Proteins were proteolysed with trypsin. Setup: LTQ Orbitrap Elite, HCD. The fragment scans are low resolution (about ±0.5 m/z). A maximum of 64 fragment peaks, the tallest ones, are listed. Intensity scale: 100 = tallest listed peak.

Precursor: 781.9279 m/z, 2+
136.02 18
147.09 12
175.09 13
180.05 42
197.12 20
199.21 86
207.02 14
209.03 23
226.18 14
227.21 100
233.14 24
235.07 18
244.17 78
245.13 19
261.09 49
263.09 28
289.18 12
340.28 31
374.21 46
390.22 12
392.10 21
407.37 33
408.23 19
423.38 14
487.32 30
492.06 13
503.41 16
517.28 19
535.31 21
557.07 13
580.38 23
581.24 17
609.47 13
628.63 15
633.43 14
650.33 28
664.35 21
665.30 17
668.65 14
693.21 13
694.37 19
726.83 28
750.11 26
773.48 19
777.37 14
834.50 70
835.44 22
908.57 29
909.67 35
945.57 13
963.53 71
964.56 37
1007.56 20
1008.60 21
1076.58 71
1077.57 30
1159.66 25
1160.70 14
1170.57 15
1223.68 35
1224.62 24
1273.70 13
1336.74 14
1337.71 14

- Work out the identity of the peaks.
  {"y1": 147.09, "y2": 244.17, "y3": 407.37, "y4": 535.31, "y5": 664.35, "y6": 777.37, "y7": 834.50, "y8": 963.53, "y9": 1076.58, "y10": 1223.68, "y11": 1336.74, "b2": 227.21, "b3": 340.28, "b4": 487.32, "y2-H2O": 226.18, "y3-NH3": 390.22, "y4-H2O": 517.28, "a2": 199.21, "immonium Y": 136.02, "y7 13C": 835.44, "y8 13C": 964.56, "y9 13C": 1077.57, "y10 13C": 1224.62, "y11 13C": 1337.71}

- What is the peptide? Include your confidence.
  LLIM(ox)IEGIEQYPK
Probability: 99%

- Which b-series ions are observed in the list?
  b2, b3 and b4.

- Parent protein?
  cellulase (Ccel_0740, B8I7W1, Ruminiclostridium cellulolyticum), residues 265 to 277.

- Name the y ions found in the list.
  y1, y2, y3, y4, y5, y6, y7, y8, y9, y10 and y11.